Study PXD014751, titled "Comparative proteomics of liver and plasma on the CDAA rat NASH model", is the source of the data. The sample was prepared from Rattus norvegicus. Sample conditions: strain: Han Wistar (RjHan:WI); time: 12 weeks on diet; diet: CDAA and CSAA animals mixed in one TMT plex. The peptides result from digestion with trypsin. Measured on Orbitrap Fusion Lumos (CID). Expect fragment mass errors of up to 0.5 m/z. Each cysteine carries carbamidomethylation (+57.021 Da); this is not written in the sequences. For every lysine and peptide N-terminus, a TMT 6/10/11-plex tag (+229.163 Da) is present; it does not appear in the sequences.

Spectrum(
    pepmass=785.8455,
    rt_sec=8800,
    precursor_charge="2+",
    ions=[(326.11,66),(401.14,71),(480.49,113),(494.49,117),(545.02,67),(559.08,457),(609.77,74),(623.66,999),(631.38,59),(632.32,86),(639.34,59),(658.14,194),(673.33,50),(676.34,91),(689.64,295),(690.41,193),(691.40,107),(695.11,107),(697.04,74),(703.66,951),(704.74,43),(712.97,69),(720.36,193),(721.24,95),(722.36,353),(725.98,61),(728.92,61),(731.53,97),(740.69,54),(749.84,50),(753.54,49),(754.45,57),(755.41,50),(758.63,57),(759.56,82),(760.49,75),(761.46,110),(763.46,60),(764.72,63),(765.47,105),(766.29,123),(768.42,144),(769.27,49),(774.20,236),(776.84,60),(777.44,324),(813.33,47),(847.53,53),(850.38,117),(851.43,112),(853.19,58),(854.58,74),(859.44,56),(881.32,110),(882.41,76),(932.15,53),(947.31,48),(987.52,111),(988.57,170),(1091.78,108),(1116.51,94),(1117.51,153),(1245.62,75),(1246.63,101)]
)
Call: LFAECHEECF (fairly high, 95%)
PTMs: only the fixed ones | Chemical formula: C66[13C]4H100N15[15N]O21S2 | Calculated monoisotopic mass: 1569.6795 Da | Error: -1.9 ppm | Matched intensity: 38% | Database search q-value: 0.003 | Source protein: OCIA domain-containing protein 1 (Ociad1, Q5XIG4) | Measured neutral mass: 1569.676 Da | Cleavage: one end was not made by the enzyme
Assigned peaks:
* 326.11 = y2
* 494.49 = b6++
* 559.08 = b7++
* 623.66 = b8++
* 703.66 = b9++
* 776.84 = precursor-H2O++
* 850.38 = b5
* 881.32 = y6
* 882.41 = y6 isotope
* 987.52 = b6
* 1116.51 = b7
* 1245.62 = b8